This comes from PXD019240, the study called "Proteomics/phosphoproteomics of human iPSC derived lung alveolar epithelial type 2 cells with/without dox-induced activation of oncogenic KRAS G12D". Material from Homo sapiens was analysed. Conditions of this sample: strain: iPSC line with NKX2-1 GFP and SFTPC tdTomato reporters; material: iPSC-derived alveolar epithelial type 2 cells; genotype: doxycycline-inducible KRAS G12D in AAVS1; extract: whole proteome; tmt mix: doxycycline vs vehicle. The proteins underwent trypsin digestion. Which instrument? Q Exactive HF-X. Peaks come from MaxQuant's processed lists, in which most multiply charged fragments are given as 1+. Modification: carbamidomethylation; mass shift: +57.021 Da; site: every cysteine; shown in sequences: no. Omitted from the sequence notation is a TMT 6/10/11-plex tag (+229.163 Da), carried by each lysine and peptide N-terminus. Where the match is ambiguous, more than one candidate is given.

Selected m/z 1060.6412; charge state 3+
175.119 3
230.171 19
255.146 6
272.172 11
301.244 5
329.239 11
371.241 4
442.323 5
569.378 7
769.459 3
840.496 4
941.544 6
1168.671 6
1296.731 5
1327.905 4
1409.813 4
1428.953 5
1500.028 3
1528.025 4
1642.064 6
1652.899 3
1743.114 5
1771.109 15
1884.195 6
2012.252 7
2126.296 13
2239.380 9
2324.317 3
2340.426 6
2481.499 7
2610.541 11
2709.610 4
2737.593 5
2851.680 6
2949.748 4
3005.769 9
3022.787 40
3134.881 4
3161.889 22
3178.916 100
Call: VIGKGGKTVNELQNLTAAEVVVPR, 0.99
PTMs: only the fixed ones; Elemental formula: C133[13C]12H250N35[15N]3O40; Intensity explained: 49%; Backbone bonds with an ion: 18 of 23; From protein: Insulin-like growth factor 2 mRNA-binding protein 1 (IGF2BP1, Q9NZI8); Location: 502-525; Organism: Homo sapiens; Order not shown by the fragments: G3-K4, G5-K7, A18-E19
Annotated peaks:
  175.119 y1
  230.171 tag ion
  255.146 y2-NH3
  272.172 y2
  301.244 a1
  329.239 b1
  371.241 y3
  442.323 b2
  569.378 y5
  769.459 y7
  840.496 y8
  941.544 y9
  1168.671 y11
  1296.731 y12
  1327.905 b7
  1409.813 y13
  1428.953 b8
  1500.028 a9
  1528.025 b9
  1642.064 b10
  1652.899 y15
  1743.114 a11
  1771.109 b11
  1884.195 b12
  2012.252 b13
  2126.296 b14
  2239.380 b15
  2324.317 y20
  2340.426 b16
  2851.680 y23